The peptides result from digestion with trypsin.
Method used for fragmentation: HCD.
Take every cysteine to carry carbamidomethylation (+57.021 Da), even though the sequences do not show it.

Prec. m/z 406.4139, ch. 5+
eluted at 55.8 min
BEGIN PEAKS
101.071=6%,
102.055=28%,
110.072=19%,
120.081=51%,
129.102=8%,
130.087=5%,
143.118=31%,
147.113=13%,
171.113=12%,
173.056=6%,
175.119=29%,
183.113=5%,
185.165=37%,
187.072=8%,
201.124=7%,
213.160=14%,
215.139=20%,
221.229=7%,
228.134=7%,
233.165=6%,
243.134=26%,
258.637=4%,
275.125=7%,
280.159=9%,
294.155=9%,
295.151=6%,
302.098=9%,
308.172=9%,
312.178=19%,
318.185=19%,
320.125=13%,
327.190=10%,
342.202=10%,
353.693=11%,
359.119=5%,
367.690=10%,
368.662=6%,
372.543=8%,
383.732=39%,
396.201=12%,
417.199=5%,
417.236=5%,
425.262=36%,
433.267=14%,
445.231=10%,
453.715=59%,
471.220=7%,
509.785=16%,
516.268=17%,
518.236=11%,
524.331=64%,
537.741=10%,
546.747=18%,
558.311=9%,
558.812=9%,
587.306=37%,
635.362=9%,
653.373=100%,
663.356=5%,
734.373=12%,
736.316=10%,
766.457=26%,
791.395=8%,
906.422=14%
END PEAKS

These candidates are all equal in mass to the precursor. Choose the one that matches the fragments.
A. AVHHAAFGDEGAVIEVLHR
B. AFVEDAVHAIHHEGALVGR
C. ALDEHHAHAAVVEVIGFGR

Option A: AVHHAAFGDEGAVIEVLHR. Looking at matched b and y ions, we get 24 for A, 3 for B and 1 for C.

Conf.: 99%
Fragment annotation: 102.055 = imm. E; 110.072 = imm. H; 120.081 = imm. F; 143.118 = a2+; 171.113 = b2+; 173.056 = internal-GD; 175.119 = y1+; 185.165 = internal-VI-CO; 187.072 = internal-EG; 213.160 = internal-VI; 215.139 = internal-IE-CO; 228.134 = internal-GAV; 243.134 = internal-IE; 258.637 = b5++; 275.125 = internal-HH; 294.155 = b6++; 295.151 = y2-NH3+; 302.098 = internal-GDE; 308.172 = b3+; 312.178 = y2+; 318.185 = y5-H2O++; 320.125 = internal-FGD; 327.190 = y5++; 342.202 = internal-VIE; 359.119 = internal-GDEG; 367.690 = b7++; 383.732 = y6++; 396.201 = b8++; 417.199 = internal-HHAA; 417.236 = a4+; 425.262 = y3+; 433.267 = y7++; 445.231 = b4+; 453.715 = b9++; 516.268 = b5+; 518.236 = b10++; 524.331 = y4+; 537.741 = b11-H2O++; 546.747 = b11++; 587.306 = b6+; 635.362 = y5-H2O+; 653.373 = y5+; 734.373 = b7+; 766.457 = y6+; 791.395 = b8+; 906.422 = b9+